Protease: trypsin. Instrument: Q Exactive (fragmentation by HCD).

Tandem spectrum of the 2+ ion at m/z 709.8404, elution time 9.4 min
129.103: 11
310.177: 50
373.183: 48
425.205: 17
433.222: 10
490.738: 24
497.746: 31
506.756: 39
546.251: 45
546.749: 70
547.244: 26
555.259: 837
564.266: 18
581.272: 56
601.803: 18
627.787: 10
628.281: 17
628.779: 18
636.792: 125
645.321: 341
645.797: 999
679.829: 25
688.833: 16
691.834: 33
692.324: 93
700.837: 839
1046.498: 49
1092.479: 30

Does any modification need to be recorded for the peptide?
No, nothing to report.

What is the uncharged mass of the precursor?
Neutral mass = 2 × (m/z − 1.00728) = 1417.666 Da.

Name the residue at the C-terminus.
Lysine, i.e. K.

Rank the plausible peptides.
- ESRGAHAREDYK (firm)

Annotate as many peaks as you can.
y1-H2O	129.10
y2	310.18
b3	373.18
y3	425.21
b8^2	433.22
b9^2	497.75
b10-H2O^2	546.25
b10-NH3^2	546.75
b10^2	555.26
y10^2	601.80
b11-H2O^2	627.79
b11-NH3^2	628.28
b11-NH3^2 iso1	628.78
b11^2	636.79
y11^2	645.32
b7-NH3	692.32
p-H2O^2	700.84
y9	1046.50
b10-NH3	1092.48

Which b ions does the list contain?
b3, b8, b9, b10 and b11.